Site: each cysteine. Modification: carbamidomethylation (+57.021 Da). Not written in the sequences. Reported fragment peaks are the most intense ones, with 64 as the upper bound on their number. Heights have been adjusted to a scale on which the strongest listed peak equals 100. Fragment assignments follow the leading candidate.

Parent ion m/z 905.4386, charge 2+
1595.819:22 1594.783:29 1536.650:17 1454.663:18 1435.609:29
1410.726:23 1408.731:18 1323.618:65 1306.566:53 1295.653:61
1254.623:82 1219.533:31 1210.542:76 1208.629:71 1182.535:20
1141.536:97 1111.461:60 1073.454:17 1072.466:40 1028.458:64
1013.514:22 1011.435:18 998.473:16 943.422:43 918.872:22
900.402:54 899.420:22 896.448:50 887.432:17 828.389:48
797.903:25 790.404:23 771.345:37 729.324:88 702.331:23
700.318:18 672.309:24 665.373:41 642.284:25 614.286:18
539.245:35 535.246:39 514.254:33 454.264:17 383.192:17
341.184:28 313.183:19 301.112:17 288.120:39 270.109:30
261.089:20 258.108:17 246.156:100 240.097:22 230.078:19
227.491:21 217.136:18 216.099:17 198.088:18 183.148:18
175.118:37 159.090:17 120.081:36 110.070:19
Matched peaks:
175.118 y1
246.156 y2
514.254 y4
700.318 y6
771.345 y7
900.402 y8
1028.458 y9
1141.536 y10
1254.623 y11
1410.726 y13
1594.783 y15
797.903 y15 2+
216.099 b2
1011.435 y9-NH3
198.088 b2-H2O
539.245 b6-NH3
896.448 parent-H2O 2+
258.108 internal-AAD
341.184 internal-PSGV
454.264 internal-PSGVI
110.070 Imm-H
Candidate sequences:
1. QSPSGVILQEAADMHAR [90%]
PTMs: none
Molecular formula: C75H124N24O26S
Mass error: -11.8 ppm
Matched intensity: 37%
Bond coverage: 11 of 16
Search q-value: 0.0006
Taxon: Bos taurus
Termini: one end was not made by the enzyme
Residues whose order the peaks leave open: Q1-S2, P3-S4, G5-V6, A12-D13, M14-H15

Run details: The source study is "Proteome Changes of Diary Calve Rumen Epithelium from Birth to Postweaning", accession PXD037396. Material from Bos taurus was analysed. Recorded for this sample: strain: Holstein; material: rumen epithelium. The peptides result from digestion with trypsin. Setup: Q Exactive HF, HCD.